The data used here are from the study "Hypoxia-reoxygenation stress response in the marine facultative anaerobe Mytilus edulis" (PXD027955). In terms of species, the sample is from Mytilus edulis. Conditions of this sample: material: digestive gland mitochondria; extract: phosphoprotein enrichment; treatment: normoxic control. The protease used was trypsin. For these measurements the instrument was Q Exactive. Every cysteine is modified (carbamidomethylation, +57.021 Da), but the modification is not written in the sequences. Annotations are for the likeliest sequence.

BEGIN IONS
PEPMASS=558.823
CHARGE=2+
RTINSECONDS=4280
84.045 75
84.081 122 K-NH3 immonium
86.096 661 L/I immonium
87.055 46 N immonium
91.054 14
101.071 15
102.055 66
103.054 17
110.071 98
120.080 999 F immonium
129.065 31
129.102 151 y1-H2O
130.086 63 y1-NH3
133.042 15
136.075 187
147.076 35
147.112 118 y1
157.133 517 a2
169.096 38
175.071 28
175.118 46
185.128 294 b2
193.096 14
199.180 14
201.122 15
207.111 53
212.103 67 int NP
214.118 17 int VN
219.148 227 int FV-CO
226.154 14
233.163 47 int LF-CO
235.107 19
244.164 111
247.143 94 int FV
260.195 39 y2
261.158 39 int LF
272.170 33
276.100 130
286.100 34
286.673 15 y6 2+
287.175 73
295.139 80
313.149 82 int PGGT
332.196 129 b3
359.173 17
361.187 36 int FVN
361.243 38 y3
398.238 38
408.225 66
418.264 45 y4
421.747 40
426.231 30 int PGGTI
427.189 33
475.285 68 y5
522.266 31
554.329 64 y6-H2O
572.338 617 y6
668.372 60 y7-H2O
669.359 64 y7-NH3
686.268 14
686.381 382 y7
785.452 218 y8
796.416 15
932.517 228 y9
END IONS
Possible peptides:
#1 ALFVNPGGTIK - very high, 99%
Chemical formula: C52H85N13O14; Calculated monoisotopic mass: 1115.6339 Da; Intensity explained: 79%; Cleavages seen: 9 of 10; From protein: Integrin alpha-2 domain-containing protein (MEDL_40391, A0A8S3T9D7); Position in protein: 544-554; Species: Mytilus edulis; Neutral mass: 1115.631 Da